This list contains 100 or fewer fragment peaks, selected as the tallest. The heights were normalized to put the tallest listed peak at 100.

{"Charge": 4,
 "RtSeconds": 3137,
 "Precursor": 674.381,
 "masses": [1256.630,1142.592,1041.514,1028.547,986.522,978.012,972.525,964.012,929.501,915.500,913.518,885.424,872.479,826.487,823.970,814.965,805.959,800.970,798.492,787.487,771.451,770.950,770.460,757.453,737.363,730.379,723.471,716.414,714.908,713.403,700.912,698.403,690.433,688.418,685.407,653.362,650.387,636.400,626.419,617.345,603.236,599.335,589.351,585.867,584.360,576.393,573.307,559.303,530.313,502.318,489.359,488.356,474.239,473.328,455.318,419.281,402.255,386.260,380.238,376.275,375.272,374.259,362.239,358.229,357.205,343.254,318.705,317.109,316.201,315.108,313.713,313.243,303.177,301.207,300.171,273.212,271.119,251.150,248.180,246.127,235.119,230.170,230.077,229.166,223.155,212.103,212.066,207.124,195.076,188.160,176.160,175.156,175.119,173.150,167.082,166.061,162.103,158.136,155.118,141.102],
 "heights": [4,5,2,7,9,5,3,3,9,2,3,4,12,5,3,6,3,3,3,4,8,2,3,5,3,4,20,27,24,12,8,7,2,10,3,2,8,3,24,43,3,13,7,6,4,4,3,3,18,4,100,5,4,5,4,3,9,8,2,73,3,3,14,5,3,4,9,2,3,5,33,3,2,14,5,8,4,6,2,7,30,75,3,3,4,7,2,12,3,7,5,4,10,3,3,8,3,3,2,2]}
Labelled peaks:
| m/z | ion |
|---|---|
| 376.275 | y(1) |
| 489.359 | y(2) |
| 626.419 | y(3) |
| 313.713 | y(3)²⁺ |
| 723.471 | y(4) |
| 362.239 | y(4)²⁺ |
| 301.207 | b(1) |
| 402.255 | b(2) |
| 530.313 | b(3) |
| 617.345 | b(4) |
| 716.414 | b(5) |
| 585.867 | b(7)²⁺ |
| 650.387 | b(8)²⁺ |
| 714.908 | b(9)²⁺ |
| 771.451 | b(10)²⁺ |
| 814.965 | b(11)²⁺ |
| 872.479 | b(12)²⁺ |
| 929.501 | b(13)²⁺ |
| 986.522 | b(14)²⁺ |
| 599.335 | b(4)-H2O |
| 698.403 | b(5)-H2O |
| 805.959 | b(11)-H2O²⁺ |
| 978.012 | b(14)-NH3²⁺ |
| 273.212 | a(1) |
| 374.259 | a(2) |
| 502.318 | a(3) |
| 589.351 | a(4) |
| 688.418 | a(5) |
| 207.124 | int PH-CO |
| 212.103 | int NP |
| 223.155 | int HL-CO |
| 230.077 | int DN |
| 235.119 | int PH |
| 251.150 | int HL |
| 317.109 | int SDN |
| 455.318 | int PK[TMT6plex] |
| 584.360 | int PK[TMT6plex]E |
| 713.403 | int PK[TMT6plex]EE |
| 826.487 | int PK[TMT6plex]EEI |
| 913.518 | int PK[TMT6plex]EEIS |
| 230.170 | whole tag |
Peptide: [TMT6plex]-ATQSVPK[TMT6plex]EEISDNNPHLK[TMT6plex]
Chance of being right: 99%
Calculated monoisotopic mass: 2693.4957 Da
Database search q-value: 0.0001
Protein match: GrpE protein homolog (Grpel1, Q3UTB8)
Protein's organism: Mus musculus
Neutral mass: 2693.495 Da
Order taken from the database: P6-K7

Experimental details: The sample was prepared from Mus musculus. Recorded for this sample: material: liver. Digestion protease: trypsin. Acquisition instrument: Q Exactive HF.